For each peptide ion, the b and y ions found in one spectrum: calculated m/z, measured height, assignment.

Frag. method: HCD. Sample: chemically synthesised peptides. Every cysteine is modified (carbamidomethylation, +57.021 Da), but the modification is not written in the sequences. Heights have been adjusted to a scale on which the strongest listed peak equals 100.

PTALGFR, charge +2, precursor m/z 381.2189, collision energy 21
175.119	3	y1
199.108	39	b2
246.650	1	y4++
270.145	15	b3
322.187	2	y2
332.692	2	y6++
379.209	30	y3
383.229	7	b4
440.250	1	b5
492.293	25	y4
563.330	100	y5
664.378	83	y6

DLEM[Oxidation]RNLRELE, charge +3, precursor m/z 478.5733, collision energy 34
148.060	27	y1
229.118	15	b2
261.145	4	y2
331.152	1	b5++
358.161	1	b3
387.211	1	y6++
388.174	1	b6++
390.187	1	y3
465.262	8	y7++
522.766	2	b8++
538.779	33	y8++
546.288	8	y4
587.288	12	b9++
603.301	100	y9++
643.830	3	b10++
659.372	3	y5
659.843	4	y10++
773.415	3	y6
775.340	1	b6

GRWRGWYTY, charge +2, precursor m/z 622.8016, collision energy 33
182.081	74	y1
214.130	19	b2
278.659	19	b4++
283.129	100	y2
307.169	11	b5++
400.209	20	b3
446.192	4	y3
481.741	28	b7++
532.265	33	b8++
556.310	14	b4
594.291	6	y8++
613.332	6	b5
845.394	7	y6
962.474	4	b7
1031.473	44	y7

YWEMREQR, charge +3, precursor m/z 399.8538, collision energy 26
175.119	4	y1
294.664	1	y4++
303.178	10	y2
350.150	2	b2
360.185	22	y5++
424.706	61	y6++
432.220	1	y3
517.745	100	y7++

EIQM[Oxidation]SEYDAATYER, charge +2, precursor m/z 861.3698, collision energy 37
175.119	56	y1
304.162	12	y2
371.193	11	b3
467.225	17	y3
568.273	33	y4
639.310	27	y5
710.347	100	y6
825.374	52	y7
988.437	67	y8
1117.480	27	y9
1204.512	76	y10

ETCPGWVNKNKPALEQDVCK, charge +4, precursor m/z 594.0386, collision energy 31
147.113	4	y1
231.098	1	b2
307.143	4	y2
406.212	2	y3
521.239	2	y4
530.261	4	y9++
548.291	1	y14+++
594.308	100	y10++
610.317	1	y15+++
618.305	1	b16+++
629.324	2	y16+++
649.297	2	y5
651.330	1	y11++
661.675	17	y17+++
715.019	2	y18+++
772.398	3	y13++
778.340	3	y6
821.933	2	y14++
891.424	2	y7
914.972	1	y15++
943.483	2	y16++
962.461	1	y8
992.009	1	y17++
1059.514	5	y9
1187.609	1	y10
1301.652	1	y11

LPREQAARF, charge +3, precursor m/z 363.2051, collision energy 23
166.086	1	y1
184.126	1	b3++
197.116	1	y3++
211.144	1	b2
232.634	1	y4++
248.648	1	b4++
312.677	1	b5++
322.187	1	y2
348.195	1	b6++
361.185	1	y6++
367.245	1	b3
393.224	2	y3
439.236	5	y7++
461.764	1	b8++
464.262	2	y4
487.762	100	y8++
496.288	1	b4
592.320	1	y5
624.346	1	b5
721.363	1	y6

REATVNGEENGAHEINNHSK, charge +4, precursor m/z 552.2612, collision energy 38
147.113	5	y1
229.622	1	b4++
234.145	16	y2
286.151	8	b2
357.188	16	b3
364.688	4	b7++
371.204	8	y3
458.236	100	b4
485.247	3	y4
489.741	13	y8++
525.260	3	y9++
553.771	14	y10++
557.304	49	b5
599.290	10	y5
610.792	17	y11++
658.300	6	b18+++
671.347	7	b6
675.313	19	y12++
712.374	14	y6
728.369	12	b7
739.835	3	y13++
768.345	14	y14++
825.367	7	y15++
841.416	14	y7
857.411	3	b8
978.475	12	y8
1049.512	2	y9
1106.534	5	y10
1220.577	1	y11

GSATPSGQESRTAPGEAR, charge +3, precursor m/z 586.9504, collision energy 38
145.061	5	b2
175.119	7	y1
216.098	3	b3
246.156	24	y2
265.140	1	y5++
317.146	6	b4
375.199	1	y3
432.220	1	y4
472.749	10	y9++
529.273	9	y5
537.270	2	y10++
600.310	3	y6
601.300	3	y11++
629.810	13	y12++
664.315	3	b14++
673.326	32	y13++
701.358	6	y7
721.853	100	y14++
772.377	8	y15++
807.895	4	y16++
944.491	1	y9

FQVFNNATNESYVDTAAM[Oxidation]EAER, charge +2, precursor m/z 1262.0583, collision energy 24
175.119	22	y1
276.134	64	b2
375.199	64	y3
375.203	64	b3
504.241	19	y4
722.314	68	y6
821.394	24	b7
894.399	33	y8
1009.425	100	y9
1074.961	26	y19++
1108.494	61	y10
1165.527	24	b10
1252.559	29	b11
1271.557	28	y11
1358.589	36	y12
1487.632	32	y13
1514.691	20	b13
1601.675	31	y14
1702.722	33	y15

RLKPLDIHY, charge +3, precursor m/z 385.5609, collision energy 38
182.081	26	y1
199.647	1	b3++
248.174	21	b4++
270.192	43	b2
304.716	3	b5++
319.140	100	y2
362.229	17	b6++
379.198	4	y6++
398.287	92	b3
418.771	2	b7++
432.224	13	y3
487.301	1	b8++
547.251	12	y4
608.424	4	b5
660.335	9	y5
723.451	44	b6
757.388	2	y6
836.535	3	b7

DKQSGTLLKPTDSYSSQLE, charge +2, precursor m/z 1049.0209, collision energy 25
148.060	3	y1
244.129	7	b2
261.145	8	y2
372.188	10	b3
389.203	8	y3
459.220	5	b4
476.235	6	y4
516.241	2	b5
563.267	6	y5
617.289	5	b6
726.330	3	y6
730.373	14	b7
767.891	2	b14++
811.407	6	b15++
813.362	8	y7
843.457	36	b8
854.923	9	b16++
863.431	16	y16++
918.952	72	b17++
927.460	4	y17++
928.389	1	y8
971.552	60	b9
975.494	100	b18++
991.507	13	y18++
1126.490	45	y10
1169.652	3	b11
1254.585	14	y11
1284.679	10	b12
1367.669	3	y12
1371.711	2	b13
1534.775	1	b14

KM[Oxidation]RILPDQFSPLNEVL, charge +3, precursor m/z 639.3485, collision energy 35
132.102	41	y1
231.170	27	y2
276.138	4	b2
432.239	3	b3
435.747	10	b7++
499.776	21	b8++
545.323	5	b4
573.310	29	b9++
616.826	100	b10++
658.407	34	b5
665.353	28	b11++
721.895	68	b12++
778.916	67	b13++
843.438	51	b14++
870.487	14	b7
998.545	10	b8
1145.614	9	b9
1232.646	14	b10